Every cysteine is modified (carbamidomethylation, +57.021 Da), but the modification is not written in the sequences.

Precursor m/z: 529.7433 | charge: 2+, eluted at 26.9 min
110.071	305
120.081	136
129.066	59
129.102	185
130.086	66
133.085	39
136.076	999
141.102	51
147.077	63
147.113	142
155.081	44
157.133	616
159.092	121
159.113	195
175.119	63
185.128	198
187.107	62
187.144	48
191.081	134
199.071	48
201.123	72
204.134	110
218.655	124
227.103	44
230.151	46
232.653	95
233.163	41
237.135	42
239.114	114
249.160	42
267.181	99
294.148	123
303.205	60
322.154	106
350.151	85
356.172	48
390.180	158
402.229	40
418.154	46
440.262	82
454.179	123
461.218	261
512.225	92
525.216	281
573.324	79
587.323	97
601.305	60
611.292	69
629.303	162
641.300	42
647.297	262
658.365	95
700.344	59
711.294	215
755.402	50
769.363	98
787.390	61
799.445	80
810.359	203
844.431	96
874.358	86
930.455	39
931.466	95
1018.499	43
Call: ALYWACM(ox)K
Assignment confidence: 99%
Mods: oxidation on M7 | Calculated monoisotopic mass: 1057.4725 Da | Precursor mass error: -0.4 ppm | Intensity explained: 52% | Species: Homo sapiens | Neutral mass: 1057.472 Da | Residues the ladder does not order: A1-L2
Peak identities: 147.113 is y1, 294.148 is y2, 454.179 is y3, 525.216 is y4, 711.294 is y5, 874.358 is y6, 185.128 is b2, 129.102 is y1-H2O, 130.086 is y1-NH3, 230.151 is y2-CH4SO, 390.180 is y3-CH4SO, 461.218 is y4-CH4SO, 647.297 is y5-CH4SO, 810.359 is y6-CH4SO, 157.133 is a2, 418.154 is internal-WAC, 136.076 is Imm-Y, 159.092 is Imm-W

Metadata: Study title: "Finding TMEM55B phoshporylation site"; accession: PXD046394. The specimen is from Homo sapiens. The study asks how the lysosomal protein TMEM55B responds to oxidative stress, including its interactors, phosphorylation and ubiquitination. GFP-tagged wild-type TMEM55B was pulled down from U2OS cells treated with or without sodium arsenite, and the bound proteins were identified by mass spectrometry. Recorded for this sample: strain: U2OS; material: cells; genotype: TMEM55B wild type-GFP expression (adenovirus); extract: GFP pull-down, gel band, chymotrypsin digest. Instrument and fragmentation method: Orbitrap Fusion Lumos, HCD.